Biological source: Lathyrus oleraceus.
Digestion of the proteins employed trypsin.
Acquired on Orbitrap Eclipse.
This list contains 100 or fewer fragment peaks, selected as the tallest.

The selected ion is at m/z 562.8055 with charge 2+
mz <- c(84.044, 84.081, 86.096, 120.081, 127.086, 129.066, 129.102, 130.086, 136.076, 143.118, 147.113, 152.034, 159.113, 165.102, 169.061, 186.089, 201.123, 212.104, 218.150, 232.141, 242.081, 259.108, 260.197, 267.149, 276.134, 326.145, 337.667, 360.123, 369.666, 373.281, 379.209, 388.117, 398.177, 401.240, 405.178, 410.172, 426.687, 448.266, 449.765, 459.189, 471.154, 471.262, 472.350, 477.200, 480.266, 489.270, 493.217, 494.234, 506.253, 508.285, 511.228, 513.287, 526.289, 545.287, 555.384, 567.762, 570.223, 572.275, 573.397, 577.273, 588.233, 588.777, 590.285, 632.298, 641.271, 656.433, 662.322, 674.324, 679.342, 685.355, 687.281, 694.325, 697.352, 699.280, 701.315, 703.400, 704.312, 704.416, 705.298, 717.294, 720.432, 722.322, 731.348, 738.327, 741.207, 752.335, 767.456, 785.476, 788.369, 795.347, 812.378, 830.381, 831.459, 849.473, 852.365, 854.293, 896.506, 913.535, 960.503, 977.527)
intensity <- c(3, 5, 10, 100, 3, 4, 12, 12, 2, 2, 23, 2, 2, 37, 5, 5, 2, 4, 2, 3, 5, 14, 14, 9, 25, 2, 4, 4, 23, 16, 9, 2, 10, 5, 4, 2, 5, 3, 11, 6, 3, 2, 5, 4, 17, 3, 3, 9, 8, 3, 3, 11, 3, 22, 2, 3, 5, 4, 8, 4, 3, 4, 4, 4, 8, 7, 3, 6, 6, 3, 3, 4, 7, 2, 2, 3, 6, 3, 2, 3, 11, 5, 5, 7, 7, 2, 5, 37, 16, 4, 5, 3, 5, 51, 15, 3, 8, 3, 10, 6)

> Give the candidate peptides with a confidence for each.
FQEM(ox)TVLLK [near certain]

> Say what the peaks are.
147.113 is y1, 260.197 is y2, 373.281 is y3, 472.350 is y4, 573.397 is y5, 720.432 is y6, 849.473 is y7, 977.527 is y8, 489.270 is y8++, 276.134 is b2, 405.178 is b3, 752.335 is b6, 129.102 is y1-H2O, 130.086 is y1-NH3, 555.384 is y5-H2O, 656.433 is y6-CH4SO, 703.400 is y6-NH3, 785.476 is y7-CH4SO, 831.459 is y7-H2O, 913.535 is y8-CH4SO, 480.266 is y8-H2O++, 259.108 is b2-NH3, 201.123 is int(TV), 477.200 is int(EM(ox)TV), 84.044 is imm(E-H2O), 84.081 is imm(K-NH3), 86.096 is imm(L/I), 120.081 is imm(F)
Looks chimeric with: GQGGPGGPGGLGGPM(ox)DFGR (3+, m/z 562.93): 186.089 is b2, 232.141 is y2, 379.209 is y3, 494.234 is y4, 511.228 is b7, 641.271 is y5, 722.322 is b10, 738.327 is y6, 795.347 is y7, 852.365 is y8